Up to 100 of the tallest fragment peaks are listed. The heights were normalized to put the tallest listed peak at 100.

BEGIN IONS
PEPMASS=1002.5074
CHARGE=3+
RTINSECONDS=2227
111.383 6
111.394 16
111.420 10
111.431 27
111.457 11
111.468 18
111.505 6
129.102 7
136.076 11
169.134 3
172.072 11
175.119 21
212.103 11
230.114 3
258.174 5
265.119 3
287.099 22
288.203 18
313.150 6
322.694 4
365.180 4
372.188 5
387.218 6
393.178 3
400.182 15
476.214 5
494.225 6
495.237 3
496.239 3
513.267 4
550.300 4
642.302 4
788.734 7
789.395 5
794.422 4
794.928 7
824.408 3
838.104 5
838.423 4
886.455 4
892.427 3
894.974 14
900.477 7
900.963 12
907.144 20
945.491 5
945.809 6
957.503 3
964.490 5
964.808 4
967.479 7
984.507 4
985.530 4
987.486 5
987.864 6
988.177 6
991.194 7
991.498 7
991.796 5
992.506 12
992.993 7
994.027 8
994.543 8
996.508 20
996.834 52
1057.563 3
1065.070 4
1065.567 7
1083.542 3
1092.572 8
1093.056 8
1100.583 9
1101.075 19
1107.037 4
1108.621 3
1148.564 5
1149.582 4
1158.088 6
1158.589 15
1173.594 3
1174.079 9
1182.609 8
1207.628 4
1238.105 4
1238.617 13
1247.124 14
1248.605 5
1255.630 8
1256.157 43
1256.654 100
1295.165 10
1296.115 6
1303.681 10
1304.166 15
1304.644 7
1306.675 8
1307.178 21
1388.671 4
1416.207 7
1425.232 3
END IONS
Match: NGDIIEYSIPDRTLNVCLSEEEIARR [99%]
Modified residues: none
Formula: C127H209N37O45S
Error: +2.7 ppm
Intensity explained: 39%
Backbone bonds with an ion: 15 of 25
Protein match: Dihydroxy-acid dehydratase (ilvD, B2UR52)
Neutral mass: 3004.500 Da
Order taken from the database: I9-D11, R12-N15, C17-E20, I23-R25
Fragment matches:
* 996.834 = precursor-NH3+++
* 287.099 = b3+
* 175.119 = y1+
* 996.508 = precursor-H2O+++
* 907.144 = y23+++
* 1101.075 = y19++
* 400.182 = b4+
* 894.974 = y15++
* 1247.124 = y21++
* 1238.617 = y21-NH3++
* 992.506 = y17-NH3++
* 900.963 = b16++
* 136.076 = immonium Y
* 172.072 = b2+
* 1303.681 = y22++
* 1295.165 = y22-NH3++
* 1174.079 = y20-NH3++
* 1182.609 = y20++
* 1092.572 = y19-NH3++
* 1304.644 = y11+
* 1416.207 = b25++
* 387.218 = y6++
* 258.174 = y4++
* 372.188 = a4+
* 987.486 = b9-H2O+
* 964.490 = y25+++
* 322.694 = y5++
* 642.302 = b6+
* 886.455 = y15-NH3++
* 513.267 = b5+
* 1238.105 = y21-H2O++
* 1057.563 = y18++
* 1173.594 = y20-H2O++
* 496.239 = b5-NH3+

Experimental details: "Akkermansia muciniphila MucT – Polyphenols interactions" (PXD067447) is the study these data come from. The sample under study is from Akkermansia muciniphila ATCC BAA-835. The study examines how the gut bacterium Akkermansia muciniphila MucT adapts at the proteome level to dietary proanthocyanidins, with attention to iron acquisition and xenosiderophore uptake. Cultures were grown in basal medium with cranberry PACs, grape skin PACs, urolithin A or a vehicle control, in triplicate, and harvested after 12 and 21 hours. Experimental condition: strain: MucT (ATCC BAA-835); material: cells; medium: basal medium; treatment: vehicle control; time: 21 h. enzyme=trypsin. Instrument and fragmentation method: Orbitrap Exploris 480, HCD.